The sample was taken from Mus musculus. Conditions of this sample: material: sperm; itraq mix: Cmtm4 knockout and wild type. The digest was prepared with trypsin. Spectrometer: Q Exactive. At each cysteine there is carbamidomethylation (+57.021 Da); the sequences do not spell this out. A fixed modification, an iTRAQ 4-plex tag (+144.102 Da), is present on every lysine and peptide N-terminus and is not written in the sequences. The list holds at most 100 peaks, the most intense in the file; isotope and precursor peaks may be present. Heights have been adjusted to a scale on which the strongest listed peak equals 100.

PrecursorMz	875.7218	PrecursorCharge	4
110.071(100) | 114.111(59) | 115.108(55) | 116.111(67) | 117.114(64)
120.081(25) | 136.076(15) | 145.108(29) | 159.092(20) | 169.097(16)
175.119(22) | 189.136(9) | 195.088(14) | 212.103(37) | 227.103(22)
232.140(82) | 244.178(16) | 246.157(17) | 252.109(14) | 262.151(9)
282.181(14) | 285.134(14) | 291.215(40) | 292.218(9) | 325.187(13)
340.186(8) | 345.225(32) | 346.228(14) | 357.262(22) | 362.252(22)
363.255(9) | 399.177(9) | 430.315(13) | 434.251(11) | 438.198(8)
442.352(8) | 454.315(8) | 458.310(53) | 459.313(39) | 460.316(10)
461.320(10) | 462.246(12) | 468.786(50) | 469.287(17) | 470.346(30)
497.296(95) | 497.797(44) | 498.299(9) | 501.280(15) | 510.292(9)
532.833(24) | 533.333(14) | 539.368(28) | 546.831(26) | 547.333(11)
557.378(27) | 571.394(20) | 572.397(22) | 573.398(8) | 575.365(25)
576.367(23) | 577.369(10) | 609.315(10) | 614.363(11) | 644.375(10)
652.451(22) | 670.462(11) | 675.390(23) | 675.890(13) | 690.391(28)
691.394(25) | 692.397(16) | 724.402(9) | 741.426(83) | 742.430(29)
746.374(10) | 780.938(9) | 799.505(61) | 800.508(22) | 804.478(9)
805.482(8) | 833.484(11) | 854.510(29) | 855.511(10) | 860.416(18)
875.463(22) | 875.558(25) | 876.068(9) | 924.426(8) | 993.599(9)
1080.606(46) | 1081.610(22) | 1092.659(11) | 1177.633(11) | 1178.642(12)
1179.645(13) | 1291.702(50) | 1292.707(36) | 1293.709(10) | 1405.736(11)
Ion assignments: 175.119 [y1 +R] | 232.140 [y2 +G] | 644.375 [y6] | 741.426 [y7 +P] | 854.510 [y8 +I] | 1080.606 [y10 +PE] | 1291.702 [y12 +PN] | 1405.736 [y13 +N] | 244.178 [b1 +V] | 357.262 [b2 +L] | 470.346 [b3 +L] | 557.378 [b4 +S] | 670.462 [b5 +L] | 799.505 [b6 +E] | 468.786 [b7^2+ +H] | 497.296 [b8^2+ +G] | 1092.659 [b9 +V] | 546.831 [b9^2+] | 675.390 [b11^2+ +WA] | 780.938 [b13^2+ +PN] | 724.402 [y7-NH3] | 1177.633 [y11-NH3] | 539.368 [b4-H2O] | 652.451 [b5-H2O] | 442.352 [a3] | 169.097 [internal AP] | 195.088 [internal HG] | 212.103 [internal PN] | 227.103 [internal PE] | 252.109 [internal HN] | 282.181 [internal IPA] | 285.134 [internal HF] | 325.187 [internal PNL] | 340.186 [internal PEI] | 399.177 [internal FHN] | 438.198 [internal PNPE] | 462.246 [internal PNLH] | 510.292 [internal PALLD] | 609.315 [internal PNLHF] | 746.374 [internal PNLHFH] | 110.071 [Imm-H] | 120.081 [Imm-F] | 159.092 [Imm-W] | 145.108 [whole tag] | 114.111 [reporter ion] | 115.108 [reporter ion] | 116.111 [reporter ion] | 117.114 [reporter ion] | 469.287 [b7^2+ M+1] | 497.797 [b8^2+ M+1] | 498.299 [b8^2+ M+2] | 547.333 [b9^2+ M+1] | 675.890 [b11^2+ M+1] | 742.430 [y7 M+1] | 800.508 [b6 M+1] | 855.511 [y8 M+1] | 1081.610 [y10 M+1] | 1178.642 [y11-NH3 M+1] | 1179.645 [y11-NH3 M+2] | 1292.707 [y12 M+1] | 1293.709 [y12 M+2]
Top hit: VLLSLEHGVWAPNLHFHNPNPEIPALLDGR - 0.99
PTMs: only the fixed ones
Precursor mass error: -1.9 ppm
Backbone bonds with an ion: 19 of 29
Protein match: Fatty acid synthase (Fasn, P19096)
Position in protein: 344-373
Protein's organism: Mus musculus
Precursor neutral mass: 3498.858 Da
Residues the ladder does not order: W10-A11, P12-N13, L14-H17, P19-N20, P21-E22, A25-D28